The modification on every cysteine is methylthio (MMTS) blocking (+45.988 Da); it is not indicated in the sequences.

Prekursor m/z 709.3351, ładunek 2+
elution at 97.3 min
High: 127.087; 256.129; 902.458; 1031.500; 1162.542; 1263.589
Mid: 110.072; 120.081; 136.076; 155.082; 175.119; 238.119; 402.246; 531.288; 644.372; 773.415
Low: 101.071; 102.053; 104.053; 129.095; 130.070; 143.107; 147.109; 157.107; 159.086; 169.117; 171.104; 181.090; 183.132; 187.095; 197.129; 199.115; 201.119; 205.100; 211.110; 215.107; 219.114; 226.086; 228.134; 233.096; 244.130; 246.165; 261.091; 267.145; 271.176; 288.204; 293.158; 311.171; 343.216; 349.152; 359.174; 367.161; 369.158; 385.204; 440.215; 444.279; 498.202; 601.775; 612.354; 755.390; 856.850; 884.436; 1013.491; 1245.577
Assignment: GPTMEEELENIR (prob. 0.99)
Error: +0.1 ppm | Intensity explained: 69% | Backbone bonds with an ion: 10 of 11 | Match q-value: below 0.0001 | Taxon: Gallus gallus | Observed mass: 1416.656 Da
Ions assigned: y8 1031.500, y7 902.458, y9 1162.542, b3 256.129, a2 127.087, y10 1263.589, b2 155.082, y6 773.415, y5 644.372, y1 175.119, b3-H2O 238.119, y4 531.288, y3 402.246, y8-H2O 1013.491, a3 228.134, immonium M 104.053, y1-H2O 157.107, immonium E 102.053, internal ME 261.091, internal TM 233.096, y2 288.204, y10-H2O 1245.577, b4-H2O 369.158, internal TM-CO 205.100, b5-H2O 498.202, y2-NH3 271.176

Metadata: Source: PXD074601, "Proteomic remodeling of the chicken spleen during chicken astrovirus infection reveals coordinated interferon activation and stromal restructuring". Derived from Gallus gallus. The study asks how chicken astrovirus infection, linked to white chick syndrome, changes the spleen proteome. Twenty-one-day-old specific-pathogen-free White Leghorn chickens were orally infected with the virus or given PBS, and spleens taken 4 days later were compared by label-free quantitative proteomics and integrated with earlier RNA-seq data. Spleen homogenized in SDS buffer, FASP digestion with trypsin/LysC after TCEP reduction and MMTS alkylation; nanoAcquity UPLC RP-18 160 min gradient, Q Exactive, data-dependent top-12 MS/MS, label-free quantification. Peptides were produced with trypsin as the protease. For these measurements the instrument was Q Exactive.